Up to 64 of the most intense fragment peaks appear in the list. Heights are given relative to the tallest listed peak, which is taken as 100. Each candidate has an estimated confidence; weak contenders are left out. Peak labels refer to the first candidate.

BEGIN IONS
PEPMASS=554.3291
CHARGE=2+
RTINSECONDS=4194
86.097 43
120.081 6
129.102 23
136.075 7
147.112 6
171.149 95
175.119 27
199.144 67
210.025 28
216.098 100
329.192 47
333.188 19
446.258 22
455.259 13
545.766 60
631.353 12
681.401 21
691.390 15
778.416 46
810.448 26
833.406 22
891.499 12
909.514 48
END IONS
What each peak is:
147.112 y1 +K
681.401 y6
810.448 y7 +E
909.514 y8 +V
455.259 y8++
199.144 b2 +VV
129.102 y1-H2O
891.499 y8-H2O
446.258 y8-H2O++
171.149 a2
86.097 immonium L/I
Suggested sequence: VVVEGLQHVK
Assignment confidence: 90%
Modified residues: none; Calculated monoisotopic mass: 1106.6448 Da; Matched intensity: 49%; Species: Pseudomonas putida; Observed mass: 1106.644 Da; Order not shown by the fragments: G5-V9

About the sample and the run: The biological source of the sample is Pseudomonas putida KT2440. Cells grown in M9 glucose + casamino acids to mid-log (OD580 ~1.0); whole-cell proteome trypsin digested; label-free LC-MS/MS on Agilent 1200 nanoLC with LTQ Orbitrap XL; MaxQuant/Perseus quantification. Experimental condition: strain: PaW85 (KT2440 isogenic); material: whole cells; genotype: truA deletion; medium: M9 glucose + casamino acids; time: mid-log phase. Digestion protease: trypsin. The spectra were recorded on LTQ Orbitrap XL.